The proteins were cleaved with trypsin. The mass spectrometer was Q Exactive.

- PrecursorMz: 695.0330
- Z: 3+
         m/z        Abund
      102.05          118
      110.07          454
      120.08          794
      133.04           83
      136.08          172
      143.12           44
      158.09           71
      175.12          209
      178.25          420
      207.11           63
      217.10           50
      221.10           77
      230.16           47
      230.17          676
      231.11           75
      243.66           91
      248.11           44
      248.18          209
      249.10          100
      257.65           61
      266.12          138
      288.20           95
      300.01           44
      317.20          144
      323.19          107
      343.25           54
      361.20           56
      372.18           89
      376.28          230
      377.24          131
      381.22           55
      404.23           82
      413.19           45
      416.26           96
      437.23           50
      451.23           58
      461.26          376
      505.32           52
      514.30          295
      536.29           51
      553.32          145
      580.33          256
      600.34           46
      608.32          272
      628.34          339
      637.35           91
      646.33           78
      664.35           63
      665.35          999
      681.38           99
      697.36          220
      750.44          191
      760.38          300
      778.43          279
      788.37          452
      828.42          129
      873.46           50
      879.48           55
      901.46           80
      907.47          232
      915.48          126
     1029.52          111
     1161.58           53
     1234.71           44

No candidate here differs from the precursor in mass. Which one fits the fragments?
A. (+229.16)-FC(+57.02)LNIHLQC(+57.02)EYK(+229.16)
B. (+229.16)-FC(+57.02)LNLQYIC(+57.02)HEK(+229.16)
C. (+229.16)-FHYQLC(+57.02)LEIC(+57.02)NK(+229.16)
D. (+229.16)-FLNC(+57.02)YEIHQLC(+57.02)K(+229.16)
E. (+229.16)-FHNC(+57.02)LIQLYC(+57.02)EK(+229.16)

E; (+229.16)-FHNC(+57.02)LIQLYC(+57.02)EK(+229.16). The b and y ion matches total 4 for A, 4 for B, 4 for C, 3 for D and 10 for E.

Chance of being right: 99%
Marked peaks:
| m/z | ion |
|---|---|
| 102.05 | immonium E |
| 110.07 | immonium H |
| 120.08 | immonium F |
| 133.04 | immonium C(cam) |
| 136.08 | immonium Y |
| 230.17 | whole tag |
| 257.65 | b2^2+ |
| 376.28 | y1 |
| 377.24 | b1 |
| 451.23 | b5^2+ |
| 505.32 | y2 |
| 514.30 | b2 |
| 600.34 | a3 |
| 628.34 | b3 |
| 665.35 | y3 |
| 760.38 | a4 |
| 788.37 | b4 |
| 873.46 | a5 |
| 901.46 | b5 |